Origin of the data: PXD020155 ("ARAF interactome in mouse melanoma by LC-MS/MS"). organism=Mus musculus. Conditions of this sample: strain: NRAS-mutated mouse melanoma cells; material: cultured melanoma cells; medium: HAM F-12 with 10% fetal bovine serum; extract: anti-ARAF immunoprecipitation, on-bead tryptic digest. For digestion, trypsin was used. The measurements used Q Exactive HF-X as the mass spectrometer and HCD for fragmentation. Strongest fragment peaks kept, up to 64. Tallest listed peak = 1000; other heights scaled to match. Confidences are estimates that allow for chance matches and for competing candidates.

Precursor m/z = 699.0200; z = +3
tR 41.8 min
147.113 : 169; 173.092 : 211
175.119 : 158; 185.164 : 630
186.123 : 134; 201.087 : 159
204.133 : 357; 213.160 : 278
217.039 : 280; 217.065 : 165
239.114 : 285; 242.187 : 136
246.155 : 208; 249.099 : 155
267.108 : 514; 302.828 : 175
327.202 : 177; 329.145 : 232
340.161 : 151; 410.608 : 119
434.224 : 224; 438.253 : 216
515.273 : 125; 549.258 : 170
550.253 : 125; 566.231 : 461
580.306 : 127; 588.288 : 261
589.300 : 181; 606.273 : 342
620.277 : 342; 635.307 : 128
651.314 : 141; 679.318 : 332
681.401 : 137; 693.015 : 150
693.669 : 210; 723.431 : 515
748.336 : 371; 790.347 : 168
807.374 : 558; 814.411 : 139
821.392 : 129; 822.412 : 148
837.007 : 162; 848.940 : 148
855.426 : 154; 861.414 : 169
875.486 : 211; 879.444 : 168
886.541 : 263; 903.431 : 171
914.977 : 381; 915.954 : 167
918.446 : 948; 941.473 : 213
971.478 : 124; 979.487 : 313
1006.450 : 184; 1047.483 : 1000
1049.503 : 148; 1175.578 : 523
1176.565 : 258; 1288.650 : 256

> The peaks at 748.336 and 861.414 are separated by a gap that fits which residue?
The two peaks differ by 113.078; this matches leucine or isoleucine (L/I), residue mass 113.084.

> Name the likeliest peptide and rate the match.
HEANNLQLKEGLQNMEAR (very high)

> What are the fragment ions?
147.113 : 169 [n/a]; 173.092 : 211 [internal-EA-CO]
175.119 : 158 [y1+]; 185.164 : 630 [n/a]
186.123 : 134 [n/a]; 201.087 : 159 [internal-EA]
204.133 : 357 [n/a]; 213.160 : 278 [n/a]
217.039 : 280 [n/a]; 217.065 : 165 [n/a]
239.114 : 285 [a2+]; 242.187 : 136 [internal-LK]
246.155 : 208 [y2+]; 249.099 : 155 [b2-H2O+]
267.108 : 514 [b2+]; 302.828 : 175 [n/a]
327.202 : 177 [n/a]; 329.145 : 232 [n/a]
340.161 : 151 [b6++]; 410.608 : 119 [n/a]
434.224 : 224 [n/a]; 438.253 : 216 [n/a]
515.273 : 125 [n/a]; 549.258 : 170 [n/a]
550.253 : 125 [n/a]; 566.231 : 461 [b5+]
580.306 : 127 [b10-H2O++]; 588.288 : 261 [y10++]
589.300 : 181 [b10++]; 606.273 : 342 [n/a]
620.277 : 342 [y5+]; 635.307 : 128 [n/a]
651.314 : 141 [a6+]; 679.318 : 332 [b6+]
681.401 : 137 [n/a]; 693.015 : 150 [p-H2O+++]
693.669 : 210 [n/a]; 723.431 : 515 [n/a]
748.336 : 371 [y6+]; 790.347 : 168 [b7-NH3+]
807.374 : 558 [b7+]; 814.411 : 139 [n/a]
821.392 : 129 [n/a]; 822.412 : 148 [n/a]
837.007 : 162 [n/a]; 848.940 : 148 [n/a]
855.426 : 154 [n/a]; 861.414 : 169 [y7+]
875.486 : 211 [n/a]; 879.444 : 168 [y15++]
886.541 : 263 [n/a]; 903.431 : 171 [b8-NH3+]
914.977 : 381 [y16++]; 915.954 : 167 [n/a]
918.446 : 948 [y8+]; 941.473 : 213 [n/a]
971.478 : 124 [n/a]; 979.487 : 313 [y17++]
1006.450 : 184 [n/a]; 1047.483 : 1000 [y9+]
1049.503 : 148 [n/a]; 1175.578 : 523 [y10+]
1176.565 : 258 [n/a]; 1288.650 : 256 [y11+]

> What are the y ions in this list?
y1, y2, y5, y6, y7, y8, y9, y10, y11, y15, y16 and y17.

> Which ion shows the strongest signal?
You are looking at y9+ at m/z 1047.483, which corresponds to the last 9 residues (EGLQNMEAR), charge 1+.